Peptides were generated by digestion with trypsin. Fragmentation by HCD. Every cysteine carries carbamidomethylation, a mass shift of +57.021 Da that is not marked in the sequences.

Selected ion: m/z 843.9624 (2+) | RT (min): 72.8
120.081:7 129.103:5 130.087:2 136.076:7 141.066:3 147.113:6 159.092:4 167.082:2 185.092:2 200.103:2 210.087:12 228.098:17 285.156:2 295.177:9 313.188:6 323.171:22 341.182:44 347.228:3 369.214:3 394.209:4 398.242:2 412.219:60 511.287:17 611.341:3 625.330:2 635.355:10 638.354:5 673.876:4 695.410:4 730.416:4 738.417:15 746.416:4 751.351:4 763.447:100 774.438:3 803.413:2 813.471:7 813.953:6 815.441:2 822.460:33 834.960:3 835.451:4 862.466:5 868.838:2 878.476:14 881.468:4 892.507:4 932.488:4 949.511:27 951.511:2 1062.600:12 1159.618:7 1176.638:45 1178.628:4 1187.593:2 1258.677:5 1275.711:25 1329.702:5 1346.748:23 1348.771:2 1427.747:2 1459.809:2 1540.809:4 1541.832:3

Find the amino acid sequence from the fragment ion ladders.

The neutral mass of the precursor (m/z 843.9624, 2+) is 1685.910 Da.

y-ion ladder, read starting at the C-terminus, from H2O plus a proton (19.018):
y1 147.113: +128.095 = K
y3 347.228: +200.115 = possibly L/I + S, or T + V
y ion 763.447: +416.219 = a gap that this step does not resolve
y ion 878.476: +115.029 = D
y ion 949.511: +71.035 = A
y ion 1062.600: +113.089 = L/I
y ion 1176.638: +114.038 = N
y ion 1275.711: +99.073 = V
y ion 1346.748: +71.037 = A
What is left from the last y ion to MH+: 340.17 = a gap that this step does not resolve

b ladder from the N-terminus, baseline proton = 1.007:
b1 141.066: +140.059 = P with the terminal +43.01
b2 228.098: +87.032 = S
b3 341.182: +113.084 = L/I
b4 412.219: +71.037 = A
b5 511.287: +99.068 = V
b6 625.330: +114.043 = N
b7 738.417: +113.087 = L/I
b ion 1427.747: +689.330 = a gap that this step does not resolve
From the final b ion to the full peptide (MH+, water subtracted): 241.16 = possibly K + L/I, or L/I + Q

The complement of y 347.228 lies 87.05 from b 1427.747: S
The complement of y 147.113 lies 113.06 from b 1427.747: L/I

What the steps support is (carb)-PSLAVNLAD{416.219}SLK; they leave the rest open. L = Leu or Ile.

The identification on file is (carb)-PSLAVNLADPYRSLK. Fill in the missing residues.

- PYR: calculated 416.217, observed 416.219
Its calculated mass is 1685.910 Da, and the precursor gives 1685.910.

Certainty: 99%
Labelled peaks:
y1 147.113
y3 347.228
y6 763.447
y7 878.476
y8 949.511
y9 1062.600
y10 1176.638
y11 1275.711
y11++ 638.354
y12 1346.748
y12++ 673.876
y13 1459.809
y13++ 730.416
b1 141.066
b2 228.098
b3 341.182
b4 412.219
b5 511.287
b6 625.330
b7 738.417
b13 1427.747
b14 1540.809
y1-H2O 129.103
y1-NH3 130.087
y6-NH3 746.416
y8-NH3 932.488
y10-NH3 1159.618
y11-NH3 1258.677
y12-NH3 1329.702
b2-H2O 210.087
b3-H2O 323.171
b4-H2O 394.209
a2 200.103
a3 313.188
parent-H2O++ 834.960
parent-NH3++ 835.451
AVN internal 285.156
LAVN internal 398.242
immonium Y 136.076